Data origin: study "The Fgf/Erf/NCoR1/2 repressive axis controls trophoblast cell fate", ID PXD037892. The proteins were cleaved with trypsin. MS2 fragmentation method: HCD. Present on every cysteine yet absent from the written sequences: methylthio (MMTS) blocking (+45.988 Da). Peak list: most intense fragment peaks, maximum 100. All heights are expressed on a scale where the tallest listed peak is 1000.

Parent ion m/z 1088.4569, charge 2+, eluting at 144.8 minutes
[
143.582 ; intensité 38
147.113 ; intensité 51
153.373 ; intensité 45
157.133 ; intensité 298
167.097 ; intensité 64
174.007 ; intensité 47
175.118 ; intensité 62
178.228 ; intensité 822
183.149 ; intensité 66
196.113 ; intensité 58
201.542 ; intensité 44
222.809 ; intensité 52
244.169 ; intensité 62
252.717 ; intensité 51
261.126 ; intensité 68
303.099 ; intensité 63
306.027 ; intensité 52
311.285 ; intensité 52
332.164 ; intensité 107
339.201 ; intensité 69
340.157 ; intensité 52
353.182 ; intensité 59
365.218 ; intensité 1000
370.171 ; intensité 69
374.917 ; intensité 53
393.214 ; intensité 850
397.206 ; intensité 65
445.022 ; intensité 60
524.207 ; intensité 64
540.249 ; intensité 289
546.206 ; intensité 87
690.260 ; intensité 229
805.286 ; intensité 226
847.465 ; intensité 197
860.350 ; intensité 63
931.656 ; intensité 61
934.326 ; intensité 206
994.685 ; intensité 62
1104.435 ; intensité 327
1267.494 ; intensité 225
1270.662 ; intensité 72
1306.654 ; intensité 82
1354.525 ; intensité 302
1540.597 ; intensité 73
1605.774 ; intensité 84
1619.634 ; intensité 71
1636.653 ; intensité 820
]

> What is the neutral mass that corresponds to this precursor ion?
The neutral mass is 2174.899 Da, from (m/z − 1.00728) × 2.

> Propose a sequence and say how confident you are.
(pyro)-QPAIM(ox)PGQSYGLEDGSCSYK
Posterior probability: 99%
Runners-up: none in contention

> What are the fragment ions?
147.113 -> y1, 397.206 -> y3, 546.206 -> y4, 690.260 -> y6, 805.286 -> y7, 934.326 -> y8, 1104.435 -> y10, 1267.494 -> y11, 1354.525 -> y12, 1636.653 -> y15, 393.214 -> b4, 540.249 -> b5, 1619.634 -> y15-NH3, 365.218 -> a4, 261.126 -> IM(ox) internal, 332.164 -> AIM(ox) internal, 370.171 -> PGQS internal

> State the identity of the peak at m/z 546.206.
That's y4 at m/z 546.206, in other words the last 4 residues (CSYK), charge 1+.

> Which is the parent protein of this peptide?
Heterogeneous nuclear ribonucleoprotein L (Hnrnpl, Q8R081), residues 453 to 472.

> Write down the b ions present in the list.
b4 and b5.

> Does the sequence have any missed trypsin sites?
None.